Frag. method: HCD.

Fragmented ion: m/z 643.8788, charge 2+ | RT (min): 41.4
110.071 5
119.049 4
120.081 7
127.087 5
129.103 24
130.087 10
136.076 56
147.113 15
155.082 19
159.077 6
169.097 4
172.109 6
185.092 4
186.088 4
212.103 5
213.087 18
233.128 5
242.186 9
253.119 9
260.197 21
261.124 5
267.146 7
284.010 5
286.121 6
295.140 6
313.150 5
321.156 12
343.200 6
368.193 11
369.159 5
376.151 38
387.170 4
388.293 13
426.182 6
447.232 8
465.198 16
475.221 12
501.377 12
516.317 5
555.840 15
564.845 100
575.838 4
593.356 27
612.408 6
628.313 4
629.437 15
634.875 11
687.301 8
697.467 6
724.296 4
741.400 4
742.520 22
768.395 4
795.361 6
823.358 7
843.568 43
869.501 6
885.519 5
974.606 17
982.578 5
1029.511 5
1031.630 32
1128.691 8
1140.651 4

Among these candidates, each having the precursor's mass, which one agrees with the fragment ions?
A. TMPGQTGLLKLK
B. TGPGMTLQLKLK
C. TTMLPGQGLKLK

B, peptide TGPGMTLQLKLK. Compare the matched b and y ions: 7 for A, 16 for B and 7 for C.

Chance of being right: 99%
Identified fragments: internal GP-CO 127.087; y1-H2O 129.103; y1-NH3 130.087; y1 147.113; internal GP 155.082; b2 159.077; internal GPG 212.103; y2-H2O 242.186; y2 260.197; internal PGM 286.121; b4-H2O 295.140; b4 313.150; internal TLQ 343.200; internal PGMT 387.170; y3 388.293; b5-H2O 426.182; y4 501.377; y9++ 516.317; y10-H2O++ 555.840; y10++ 564.845; y11++ 593.356; y5-NH3 612.408; internal PGMTLQ 628.313; y5 629.437; parent-H2O++ 634.875; y6 742.520; y7 843.568; y8 974.606; y9 1031.630; y10 1128.691; b11 1140.651